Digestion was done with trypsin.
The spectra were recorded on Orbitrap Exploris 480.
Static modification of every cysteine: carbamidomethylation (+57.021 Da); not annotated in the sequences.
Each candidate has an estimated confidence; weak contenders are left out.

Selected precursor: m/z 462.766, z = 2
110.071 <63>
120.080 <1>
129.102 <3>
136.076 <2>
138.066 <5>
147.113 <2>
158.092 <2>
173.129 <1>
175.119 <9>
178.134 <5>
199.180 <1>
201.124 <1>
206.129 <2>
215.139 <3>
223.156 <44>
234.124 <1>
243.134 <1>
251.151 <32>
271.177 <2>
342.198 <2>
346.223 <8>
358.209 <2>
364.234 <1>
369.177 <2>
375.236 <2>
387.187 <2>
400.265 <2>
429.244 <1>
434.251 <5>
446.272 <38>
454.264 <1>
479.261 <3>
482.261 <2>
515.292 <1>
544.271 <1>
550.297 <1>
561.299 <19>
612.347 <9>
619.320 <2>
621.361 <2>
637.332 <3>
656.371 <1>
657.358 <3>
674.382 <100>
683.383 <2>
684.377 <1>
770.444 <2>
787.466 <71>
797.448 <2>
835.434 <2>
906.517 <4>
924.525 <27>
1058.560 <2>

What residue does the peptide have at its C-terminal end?
Arginine, written R.

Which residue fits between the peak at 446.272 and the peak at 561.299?
Gap 115.027: aspartate (D), residue mass 115.027.

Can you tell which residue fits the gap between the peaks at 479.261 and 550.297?
Peak-to-peak difference 71.036; matches alanine (A), residue mass 71.037.

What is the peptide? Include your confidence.
HLLDASIR
Estimated probability: 99%

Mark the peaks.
{"y_1": 175.119, "y_3": 375.236, "y_4": 446.272, "y_5": 561.299, "y_6": 674.382, "y_7": 787.466, "b_2": 251.151, "b_3": 364.234, "b_4": 479.261, "b_5": 550.297, "b_6": 637.332, "y_1-NH3": 158.092, "y_2-NH3": 271.177, "y_3-NH3": 358.209, "y_4-NH3": 429.244, "y_5-NH3": 544.271, "y_6-H2O": 656.371, "y_6-NH3": 657.358, "y_7-NH3": 770.444, "b_3-H2O": 346.223, "b_6-H2O": 619.320, "a_2": 223.156, "precursor": 924.525, "internal SI-CO": 173.129, "internal SI": 201.124, "internal LDAS": 387.187, "immonium H": 110.071}

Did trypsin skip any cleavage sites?
It has none.